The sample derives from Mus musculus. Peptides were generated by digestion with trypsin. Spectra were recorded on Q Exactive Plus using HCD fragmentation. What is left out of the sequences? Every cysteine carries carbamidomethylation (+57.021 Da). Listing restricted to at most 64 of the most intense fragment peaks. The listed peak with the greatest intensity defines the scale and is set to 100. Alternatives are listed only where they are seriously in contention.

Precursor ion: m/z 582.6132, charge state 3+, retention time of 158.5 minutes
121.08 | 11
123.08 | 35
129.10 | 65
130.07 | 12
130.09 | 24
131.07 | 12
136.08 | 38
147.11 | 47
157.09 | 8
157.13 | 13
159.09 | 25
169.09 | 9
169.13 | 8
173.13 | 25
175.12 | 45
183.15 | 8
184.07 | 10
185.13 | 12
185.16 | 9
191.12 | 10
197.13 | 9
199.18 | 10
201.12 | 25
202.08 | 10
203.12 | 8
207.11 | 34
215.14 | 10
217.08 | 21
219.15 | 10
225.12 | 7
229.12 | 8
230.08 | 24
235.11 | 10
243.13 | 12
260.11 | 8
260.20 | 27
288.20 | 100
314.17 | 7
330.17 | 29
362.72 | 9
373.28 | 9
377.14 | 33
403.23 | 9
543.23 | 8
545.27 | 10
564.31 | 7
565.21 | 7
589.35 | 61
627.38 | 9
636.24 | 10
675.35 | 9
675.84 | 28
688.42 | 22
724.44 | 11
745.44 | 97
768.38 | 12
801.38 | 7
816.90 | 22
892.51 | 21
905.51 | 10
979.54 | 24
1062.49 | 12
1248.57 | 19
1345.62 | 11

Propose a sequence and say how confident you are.
NDFMGAMSFGVSELLK
Reliability: near certain

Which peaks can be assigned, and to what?
129.10 y1-H2O, 130.09 y1-NH3, 147.11 y1, 202.08 a2, 230.08 b2, 260.11 internal MGA, 260.20 y2, 330.17 internal SEL, 373.28 y3, 377.14 b3, 565.21 b5, 589.35 y5, 636.24 b6, 688.42 y6, 745.44 y7, 892.51 y8, 979.54 y9

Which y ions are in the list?
y1, y2, y3, y5, y6, y7, y8 and y9.

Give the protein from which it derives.
Protein kinase C gamma type (Prkcg, P63318), residues 253 to 268.

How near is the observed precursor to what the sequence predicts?
Theoretical m/z = 582.6128, thus error = +0.8 ppm.